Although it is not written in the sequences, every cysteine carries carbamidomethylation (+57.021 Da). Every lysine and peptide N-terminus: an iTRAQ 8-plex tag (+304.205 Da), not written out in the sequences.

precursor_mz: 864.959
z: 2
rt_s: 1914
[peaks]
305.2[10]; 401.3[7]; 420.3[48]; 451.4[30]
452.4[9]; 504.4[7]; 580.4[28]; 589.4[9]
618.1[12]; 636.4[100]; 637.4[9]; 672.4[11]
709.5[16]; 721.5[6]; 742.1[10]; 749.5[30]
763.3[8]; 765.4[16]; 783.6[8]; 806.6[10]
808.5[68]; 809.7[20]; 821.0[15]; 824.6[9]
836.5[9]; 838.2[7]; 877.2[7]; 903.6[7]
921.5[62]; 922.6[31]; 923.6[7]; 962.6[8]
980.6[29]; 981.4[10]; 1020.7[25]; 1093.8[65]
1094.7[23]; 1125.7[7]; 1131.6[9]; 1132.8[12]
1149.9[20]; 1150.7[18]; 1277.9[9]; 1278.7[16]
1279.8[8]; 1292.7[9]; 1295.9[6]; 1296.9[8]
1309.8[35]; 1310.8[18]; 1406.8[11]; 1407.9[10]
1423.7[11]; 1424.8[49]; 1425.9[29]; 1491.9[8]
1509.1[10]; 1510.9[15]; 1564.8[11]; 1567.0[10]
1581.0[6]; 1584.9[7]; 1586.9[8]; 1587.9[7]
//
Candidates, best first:
  DTDLGDVEEK (99%)
Modified residues: only the fixed ones | Calculated mass: 1727.9039 Da | Bonds covered: 8 of 9 | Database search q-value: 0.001 | Order not fixed by the main ion series: T2-D3
Assignments:
420.3 → b1
451.4 → y1
452.4 → y1 isotope
504.4 → b2-NH3
580.4 → y2
636.4 → b3
637.4 → b3 isotope
709.5 → y3
721.5 → a4
749.5 → b4
806.6 → b5
808.5 → y4
809.7 → y4 isotope
903.6 → b6-H2O
921.5 → b6
922.6 → b6 isotope
962.6 → y6-H2O
980.6 → y6
1020.7 → b7
1093.8 → y7
1094.7 → y7 isotope
1131.6 → b8-H2O
1278.7 → b9
1279.8 → b9 isotope
1292.7 → y9-NH3
1309.8 → y9
1310.8 → y9 isotope

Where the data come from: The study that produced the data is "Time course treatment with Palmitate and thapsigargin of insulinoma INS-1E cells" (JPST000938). Taxonomy: Rattus rattus. Sample details: material: INS-1E insulinoma cells; strain: INS-1E. The protease here was trypsin. Spectra from LTQ Orbitrap Velos, fragmentation method CID. Expect fragment mass errors of up to 0.5 m/z.